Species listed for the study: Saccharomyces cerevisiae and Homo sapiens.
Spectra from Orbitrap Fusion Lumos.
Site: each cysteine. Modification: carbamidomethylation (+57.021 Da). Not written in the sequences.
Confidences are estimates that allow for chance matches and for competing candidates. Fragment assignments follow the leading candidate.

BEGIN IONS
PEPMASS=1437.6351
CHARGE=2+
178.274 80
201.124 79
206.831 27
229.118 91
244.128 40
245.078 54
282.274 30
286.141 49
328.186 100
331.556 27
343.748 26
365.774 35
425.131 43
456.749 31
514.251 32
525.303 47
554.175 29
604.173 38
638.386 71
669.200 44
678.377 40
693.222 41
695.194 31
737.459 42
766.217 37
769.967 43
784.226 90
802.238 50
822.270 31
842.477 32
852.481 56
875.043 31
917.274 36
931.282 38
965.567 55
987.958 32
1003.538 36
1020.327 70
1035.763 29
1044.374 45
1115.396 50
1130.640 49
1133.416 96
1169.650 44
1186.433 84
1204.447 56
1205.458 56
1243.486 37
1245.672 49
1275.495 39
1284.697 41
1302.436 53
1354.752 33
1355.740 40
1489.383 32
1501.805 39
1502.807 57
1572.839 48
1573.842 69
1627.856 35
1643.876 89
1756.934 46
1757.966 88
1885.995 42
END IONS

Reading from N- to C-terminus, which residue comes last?
Alanine [A].

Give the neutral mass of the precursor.
Using (m/z − 1.00728) × 2, the mass is 2873.256 Da.

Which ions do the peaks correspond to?
y6 (693.222) | y7 (822.270) | y11 (1302.436) | b2 (229.118) | b3 (328.186) | b5 (514.251) | b8 (852.481) | b9 (965.567) | b11 (1169.650) | b13 (1354.752) | b14 (1501.805) | b15 (1572.839) | b16 (1643.876) | b18 (1885.995) | y9-98 (1020.327) | y10-98 (1133.416) | y11-98 (1204.447) | y12-98 (1275.495) | a2 (201.124) | internal VAD (286.141) | y11-98 M+1 (1205.458) | b13 M+1 (1355.740) | b14 M+1 (1502.807) | b15 M+1 (1573.842)

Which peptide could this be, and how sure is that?
DIVADKPILGFNAFAALES(ph)EDEDDEA
Probability: 99%

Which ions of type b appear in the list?
b2, b3, b5, b8, b9, b11, b13, b14, b15, b16 and b18.

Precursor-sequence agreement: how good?
The computed m/z is 1437.6339; the error is therefore +0.9 ppm.

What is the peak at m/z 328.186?
m/z 328.186 is due to b3, that is, the first 3 residues (DIV), charge 1+.

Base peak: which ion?
The peak at m/z 328.186 comes from b3, that is, the first 3 residues (DIV), charge 1+.